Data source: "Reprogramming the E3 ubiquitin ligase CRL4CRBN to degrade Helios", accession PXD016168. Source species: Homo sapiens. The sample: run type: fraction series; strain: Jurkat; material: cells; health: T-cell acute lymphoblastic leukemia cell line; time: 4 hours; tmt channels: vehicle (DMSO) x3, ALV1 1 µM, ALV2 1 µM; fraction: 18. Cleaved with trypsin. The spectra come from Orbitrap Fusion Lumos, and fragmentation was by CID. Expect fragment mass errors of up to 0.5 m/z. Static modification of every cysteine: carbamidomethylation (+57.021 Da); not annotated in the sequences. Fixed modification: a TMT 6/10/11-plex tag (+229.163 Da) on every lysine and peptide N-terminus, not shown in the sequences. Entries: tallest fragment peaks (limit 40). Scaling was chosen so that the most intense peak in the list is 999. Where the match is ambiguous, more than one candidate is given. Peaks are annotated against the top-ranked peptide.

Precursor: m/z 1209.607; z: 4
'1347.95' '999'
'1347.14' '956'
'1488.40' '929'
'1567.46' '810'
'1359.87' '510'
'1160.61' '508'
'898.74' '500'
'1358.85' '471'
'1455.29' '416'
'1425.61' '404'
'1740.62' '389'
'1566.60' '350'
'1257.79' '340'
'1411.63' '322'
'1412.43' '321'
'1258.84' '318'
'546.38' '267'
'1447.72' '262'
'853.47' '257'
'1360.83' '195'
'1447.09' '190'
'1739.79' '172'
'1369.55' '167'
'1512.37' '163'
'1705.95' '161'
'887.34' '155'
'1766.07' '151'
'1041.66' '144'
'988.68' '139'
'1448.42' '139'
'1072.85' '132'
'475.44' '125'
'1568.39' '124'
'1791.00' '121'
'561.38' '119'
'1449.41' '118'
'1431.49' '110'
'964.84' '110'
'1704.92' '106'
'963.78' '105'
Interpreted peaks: 475.44: y2 | 546.38: y3 | 561.38: b3 | 964.84: y23+++ | 1041.66: b8 | 1072.85: b18++ | 1257.79: b10 | 1258.84: b10 M+1 | 1347.14: y21++ | 1358.85: b11 | 1411.63: y22++ | 1447.09: y23++ | 1566.60: b25++ | 1704.92: y14 | 1739.79: y28++
Assignment: APYPALQASETPEETEAEPESTSEKPSDVNTEETSVAVK
Estimated probability: 90%
Matched intensity: 34% | Bond coverage: 10 of 38 | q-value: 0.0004 | Source protein: Triacylglycerol hydrolase DDHD2 (DDHD2, O94830) | Residues: 604-642 | Organism: Homo sapiens | Order not fixed by the main ion series: A1-Y3, P4-A8, S9-E10, P12-E16, P19-K25, P26-V36, V38-K39